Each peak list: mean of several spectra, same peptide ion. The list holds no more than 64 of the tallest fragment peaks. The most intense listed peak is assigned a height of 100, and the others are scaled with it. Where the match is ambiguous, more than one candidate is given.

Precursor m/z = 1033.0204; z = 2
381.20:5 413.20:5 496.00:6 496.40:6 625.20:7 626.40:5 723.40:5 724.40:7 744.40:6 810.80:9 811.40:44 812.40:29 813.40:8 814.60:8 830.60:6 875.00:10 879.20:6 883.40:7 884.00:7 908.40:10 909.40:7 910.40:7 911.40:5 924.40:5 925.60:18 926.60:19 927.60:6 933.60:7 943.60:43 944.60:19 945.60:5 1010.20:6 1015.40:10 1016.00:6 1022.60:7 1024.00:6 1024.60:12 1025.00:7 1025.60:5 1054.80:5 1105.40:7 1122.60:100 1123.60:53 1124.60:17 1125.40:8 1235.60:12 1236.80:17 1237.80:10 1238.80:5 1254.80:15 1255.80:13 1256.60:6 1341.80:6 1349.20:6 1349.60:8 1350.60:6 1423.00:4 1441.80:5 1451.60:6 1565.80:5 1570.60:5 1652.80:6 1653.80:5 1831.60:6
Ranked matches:
1. TVVLSDTNLPDVSVEDFSK - 0.99
PTMs: none
Chemical formula: C90H145N21O34
Theoretical neutral mass: 2064.0263 Da
Order taken from the database: T1-V3, D6-T7, P10-V12, F17-K19
Labelled peaks:
381.20 y3+
413.20 b4+
496.40 y4+
625.20 y5+
724.40 y6+
811.40 y7+
830.60 b8+
883.40 y16++
925.60 b9-H2O+
926.60 b9-NH3+
927.60 b9-NH3+ iso1
943.60 b9+
944.60 b9+ iso1
1022.60 b10-H2O+
1024.00 p-H2O++
1105.40 y10-NH3+
1122.60 y10+
1123.60 y10+ iso1
1235.60 y11+
1236.80 b12-H2O+
1237.80 b12-H2O+ iso1
1254.80 b12+
1255.80 b12+ iso1
1341.80 b13+
1349.60 y12+
1350.60 y12+ iso1
1565.80 y14+
1652.80 y15+
1653.80 y15+ iso1

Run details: Sampled organism(s): Danio rerio. Fragmented using CID. The fragment scans are low resolution (about ±0.5 m/z).